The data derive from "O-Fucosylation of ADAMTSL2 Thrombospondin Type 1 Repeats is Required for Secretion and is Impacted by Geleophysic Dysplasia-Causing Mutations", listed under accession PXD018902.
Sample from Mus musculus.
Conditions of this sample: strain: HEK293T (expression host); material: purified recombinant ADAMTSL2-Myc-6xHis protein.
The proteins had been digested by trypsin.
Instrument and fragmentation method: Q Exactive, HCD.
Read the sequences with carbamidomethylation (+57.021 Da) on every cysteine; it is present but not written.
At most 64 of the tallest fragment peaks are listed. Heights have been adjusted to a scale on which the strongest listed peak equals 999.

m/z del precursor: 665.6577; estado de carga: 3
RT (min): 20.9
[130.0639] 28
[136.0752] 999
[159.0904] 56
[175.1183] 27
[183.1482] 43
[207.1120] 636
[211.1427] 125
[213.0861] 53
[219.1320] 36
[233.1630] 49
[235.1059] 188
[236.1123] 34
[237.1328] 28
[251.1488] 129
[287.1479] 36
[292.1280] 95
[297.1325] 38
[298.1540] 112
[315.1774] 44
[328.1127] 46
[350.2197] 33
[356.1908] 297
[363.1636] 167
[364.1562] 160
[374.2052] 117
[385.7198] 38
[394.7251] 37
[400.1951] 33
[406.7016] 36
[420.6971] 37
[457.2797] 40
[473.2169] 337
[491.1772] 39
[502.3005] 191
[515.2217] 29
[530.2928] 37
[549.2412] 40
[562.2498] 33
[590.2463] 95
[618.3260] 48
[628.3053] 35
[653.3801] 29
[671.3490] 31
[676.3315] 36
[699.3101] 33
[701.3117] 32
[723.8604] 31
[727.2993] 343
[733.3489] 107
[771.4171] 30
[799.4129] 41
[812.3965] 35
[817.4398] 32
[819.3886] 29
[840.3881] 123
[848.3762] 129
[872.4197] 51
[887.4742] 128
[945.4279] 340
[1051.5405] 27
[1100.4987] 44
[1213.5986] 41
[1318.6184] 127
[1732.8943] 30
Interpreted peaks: 219.1320 is y2+ +IS, 356.1908 is y3+ +H, 618.3260 is y5+ +YV, 733.3489 is y6+ +D, 848.3762 is y7+ +D, 945.4279 is y8+ +P, 473.2169 is y8++, 1318.6184 is y11+ +PLY, 723.8604 is y12++ +K, 235.1059 is b2+ +AY, 363.1636 is b3+ +Q, 549.2412 is b4+ +W, 887.4742 is b7+ +KPL, 872.4197 is y14-NH3++, 207.1120 is a2+, 183.1482 is int PL-CO, 211.1427 is int PL, 213.0861 is int PD, 237.1328 is int VH, 251.1488 is int HI, 292.1280 is int YQ, 315.1774 is int WK, 328.1127 is int PDD, 350.2197 is int VHI, 374.2052 is int PLY, 400.1951 is int YVH, 491.1772 is int YPDD, 502.3005 is int KPLY, 515.2217 is int DYVH, 590.2463 is int PDDYV, 701.3117 is int PLYPDD, 727.2993 is int PDDYVH, 136.0752 is Imm-Y, 159.0904 is Imm-W
Peptide call: AYQWKPLYPDDYVHIS
Reliability: secure
Runners-up: -
Modifications: none | Formula: C96H131N21O26 | Bond coverage: 11 of 15 | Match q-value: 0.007 | Species: Mus musculus | Cleavage: one end was not made by the enzyme